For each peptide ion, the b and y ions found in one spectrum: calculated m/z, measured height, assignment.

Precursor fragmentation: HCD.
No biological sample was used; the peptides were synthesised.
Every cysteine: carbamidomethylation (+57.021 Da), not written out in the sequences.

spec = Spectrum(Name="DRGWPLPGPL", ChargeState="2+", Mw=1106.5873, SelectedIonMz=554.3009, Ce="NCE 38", peakList=[(132.102, 50, "y1"), (229.155, 100, "y2"), (272.135, 3, "b2"), (286.176, 25, "y3"), (306.648, 3, "b5 2+"), (329.157, 3, "b3"), (383.229, 40, "y4"), (515.236, 16, "b4"), (612.289, 8, "b5"), (725.373, 40, "b6"), (879.447, 18, "b8")])

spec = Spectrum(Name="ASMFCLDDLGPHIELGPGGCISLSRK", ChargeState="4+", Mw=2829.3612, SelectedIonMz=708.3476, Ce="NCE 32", peakList=[(147.113, 13, "y1"), (159.076, 34, "b2"), (290.117, 32, "b3"), (295.685, 10, "y5 2+"), (303.214, 5, "y2"), (352.227, 13, "y6 2+"), (390.246, 19, "y3"), (432.242, 13, "y7 2+"), (437.185, 17, "b4"), (460.753, 15, "y8 2+"), (489.263, 2, "y9 2+"), (503.330, 20, "y4"), (537.790, 81, "y10 2+"), (541.959, 7, "y15 3+"), (566.301, 51, "y11 2+"), (574.310, 11, "y16 3+"), (590.362, 96, "y5"), (593.317, 24, "y17 3+"), (622.843, 19, "y12 2+"), (631.012, 44, "y18 3+"), (669.354, 26, "y19 3+"), (687.364, 21, "y13 2+"), (703.446, 34, "y6"), (707.697, 77, "y20 3+"), (710.300, 4, "b6"), (743.906, 12, "y14 2+"), (745.391, 90, "y21 3+"), (798.735, 100, "y22 3+"), (812.435, 12, "y15 2+"), (847.758, 45, "y23 3+"), (860.962, 26, "y16 2+"), (863.477, 14, "y7"), (878.905, 4, "b16 2+"), (889.473, 56, "y17 2+"), (891.438, 7, "y24 3+"), (920.498, 13, "y8"), (946.015, 34, "y18 2+"), (977.520, 16, "y9"), (1003.528, 31, "y19 2+"), (1061.042, 75, "y20 2+"), (1074.572, 22, "y10"), (1117.583, 53, "y21 2+"), (1131.594, 20, "y11"), (1197.599, 13, "y22 2+"), (1244.678, 8, "y12"), (1373.721, 9, "y13")])

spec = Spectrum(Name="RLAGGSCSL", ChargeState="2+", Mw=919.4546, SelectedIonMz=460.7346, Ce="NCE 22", peakList=[(132.102, 44, "y1"), (219.134, 80, "y2"), (228.140, 1, "b5 2+"), (270.192, 5, "b2"), (271.656, 5, "b6 2+"), (341.230, 10, "b3"), (351.671, 6, "b7 2+"), (379.165, 10, "y3"), (395.187, 15, "b8 2+"), (398.251, 4, "b4"), (455.272, 10, "b5"), (466.197, 2, "y4"), (523.218, 1, "y5"), (542.305, 28, "b6"), (580.240, 3, "y6"), (651.277, 3, "y7"), (702.335, 100, "b7"), (789.367, 81, "b8")])

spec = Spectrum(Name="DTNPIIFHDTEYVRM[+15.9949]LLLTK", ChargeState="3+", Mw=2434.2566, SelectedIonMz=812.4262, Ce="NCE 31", peakList=[(147.113, 28, "y1"), (217.082, 34, "b2"), (248.160, 42, "y2"), (331.125, 27, "b3"), (361.245, 19, "y3"), (428.178, 40, "b4"), (474.329, 5, "y4"), (541.262, 19, "b5"), (576.844, 3, "y9 2+"), (654.346, 8, "b6"), (691.889, 10, "y11 2+"), (749.403, 14, "y12 2+"), (801.414, 8, "b7"), (817.932, 42, "y13 2+"), (891.466, 100, "y14 2+"), (948.008, 100, "y15 2+"), (981.475, 4, "b16 2+"), (1004.550, 18, "y16 2+"), (1038.017, 9, "b17 2+"), (1053.077, 95, "y17 2+"), (1094.559, 10, "b18 2+"), (1110.098, 10, "y18 2+")])

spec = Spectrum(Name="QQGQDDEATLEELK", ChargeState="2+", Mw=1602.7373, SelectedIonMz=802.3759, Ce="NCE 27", peakList=[(147.113, 33, "y1"), (257.124, 38, "b2"), (260.197, 66, "y2"), (314.146, 37, "b3"), (389.239, 36, "y3"), (442.204, 3, "b4"), (518.282, 56, "y4"), (631.366, 50, "y5"), (674.317, 9, "y12 2+"), (732.414, 57, "y6"), (738.347, 4, "y13 2+"), (803.451, 74, "y7"), (932.494, 42, "y8"), (1047.520, 63, "y9"), (1162.547, 100, "y10"), (1290.606, 8, "y11"), (1344.555, 34, "b12"), (1347.627, 80, "y12"), (1457.639, 4, "b13")])

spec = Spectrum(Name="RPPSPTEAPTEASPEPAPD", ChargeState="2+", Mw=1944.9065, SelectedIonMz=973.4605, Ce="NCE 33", peakList=[(231.098, 100, "y2"), (254.161, 2, "b2"), (302.135, 5, "y3"), (399.187, 23, "y4"), (438.246, 2, "b4"), (467.243, 1, "b9 2+"), (517.767, 1, "b10 2+"), (528.230, 1, "y5"), (582.288, 2, "b11 2+"), (617.807, 2, "b12 2+"), (625.283, 6, "y6"), (636.346, 1, "b6"), (661.323, 2, "b13 2+"), (709.849, 1, "b14 2+"), (712.315, 2, "y7"), (765.389, 6, "b7"), (774.370, 1, "b15 2+"), (783.352, 1, "y8"), (822.897, 1, "b16 2+"), (836.426, 6, "b8"), (858.415, 1, "b17 2+"), (933.479, 1, "b9"), (1034.526, 1, "b10"), (1110.495, 1, "y11"), (1163.569, 6, "b11"), (1181.532, 1, "y12"), (1234.606, 5, "b12"), (1321.638, 15, "b13"), (1418.691, 1, "b14"), (1547.734, 17, "b15"), (1644.786, 1, "b16"), (1715.823, 5, "b17")])

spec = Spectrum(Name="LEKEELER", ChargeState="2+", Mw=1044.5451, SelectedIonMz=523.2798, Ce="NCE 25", peakList=[(175.119, 14, "y1"), (243.134, 23, "b2"), (304.162, 3, "y2"), (371.229, 4, "b3"), (402.217, 100, "y6 2+"), (417.246, 7, "y3"), (466.738, 33, "y7 2+"), (500.271, 7, "b4"), (546.288, 18, "y4"), (629.314, 5, "b5"), (675.331, 43, "y5"), (742.398, 2, "b6"), (803.426, 46, "y6"), (871.441, 7, "b7"), (932.468, 5, "y7")])

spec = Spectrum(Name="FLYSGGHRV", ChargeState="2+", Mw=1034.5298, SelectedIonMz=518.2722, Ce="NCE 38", peakList=[(261.160, 21, "b2"), (263.148, 3, "y5 2+"), (274.187, 4, "y2"), (306.664, 5, "y6 2+"), (388.196, 3, "y7 2+"), (411.246, 3, "y3"), (468.268, 5, "y4"), (525.289, 30, "y5"), (612.321, 78, "y6"), (775.385, 100, "y7"), (888.469, 12, "y8")])

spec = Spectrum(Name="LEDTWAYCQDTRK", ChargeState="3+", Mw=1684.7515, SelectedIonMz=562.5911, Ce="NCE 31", peakList=[(147.113, 8, "y1"), (202.634, 2, "y3 2+"), (243.134, 59, "b2"), (303.214, 5, "y2"), (358.161, 13, "b3"), (404.193, 11, "y6 2+"), (404.262, 34, "y3"), (459.209, 4, "b4"), (485.724, 21, "y7 2+"), (519.289, 16, "y4"), (521.243, 37, "y8 2+"), (614.282, 52, "y9 2+"), (645.288, 1, "b5"), (647.347, 21, "y5"), (664.806, 38, "y10 2+"), (716.325, 2, "b6"), (722.320, 100, "y11 2+"), (786.841, 53, "y12 2+"), (807.378, 57, "y6"), (970.441, 63, "y7"), (1041.478, 52, "y8"), (1227.557, 8, "y9")])